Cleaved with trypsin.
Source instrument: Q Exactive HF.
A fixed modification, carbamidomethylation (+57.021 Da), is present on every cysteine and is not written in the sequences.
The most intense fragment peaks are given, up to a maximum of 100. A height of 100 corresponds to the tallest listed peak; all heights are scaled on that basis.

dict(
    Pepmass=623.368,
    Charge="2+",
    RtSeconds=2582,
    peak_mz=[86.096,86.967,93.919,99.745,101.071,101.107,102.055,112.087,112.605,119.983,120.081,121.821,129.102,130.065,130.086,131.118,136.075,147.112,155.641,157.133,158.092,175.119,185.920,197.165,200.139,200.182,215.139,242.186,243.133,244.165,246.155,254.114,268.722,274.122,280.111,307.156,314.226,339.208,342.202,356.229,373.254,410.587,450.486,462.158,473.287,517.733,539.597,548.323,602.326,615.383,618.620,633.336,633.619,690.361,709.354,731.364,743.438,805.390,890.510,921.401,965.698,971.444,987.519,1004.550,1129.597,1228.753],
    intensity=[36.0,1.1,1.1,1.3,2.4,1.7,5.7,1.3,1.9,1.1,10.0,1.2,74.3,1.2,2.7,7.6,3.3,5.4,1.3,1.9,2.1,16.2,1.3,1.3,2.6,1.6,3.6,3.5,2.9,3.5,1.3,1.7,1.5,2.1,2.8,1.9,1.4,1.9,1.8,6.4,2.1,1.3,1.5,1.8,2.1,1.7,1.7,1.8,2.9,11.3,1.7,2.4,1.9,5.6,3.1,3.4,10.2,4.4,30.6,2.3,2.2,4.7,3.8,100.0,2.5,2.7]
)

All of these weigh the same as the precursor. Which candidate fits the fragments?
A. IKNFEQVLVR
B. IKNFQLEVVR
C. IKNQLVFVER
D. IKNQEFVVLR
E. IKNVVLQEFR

Result: B, IKNFQLEVVR. Matches (b and y ions) = 6 for A, 8 for B, 5 for C, 5 for D and 5 for E.

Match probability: 99%
Explained peaks: 86.10 [imm. L/I], 101.07 [imm. Q], 101.11 [imm. K], 102.06 [imm. E], 112.09 [imm. R-NH3], 120.08 [imm. F], 158.09 [y1-NH3], 175.12 [y1], 215.14 [LE-CO internal], 242.19 [b2], 243.13 [LE internal], 342.20 [LEV internal], 356.23 [b3], 373.25 [y3], 615.38 [y5], 743.44 [y6], 890.51 [y7], 987.52 [y8-NH3], 1004.55 [y8]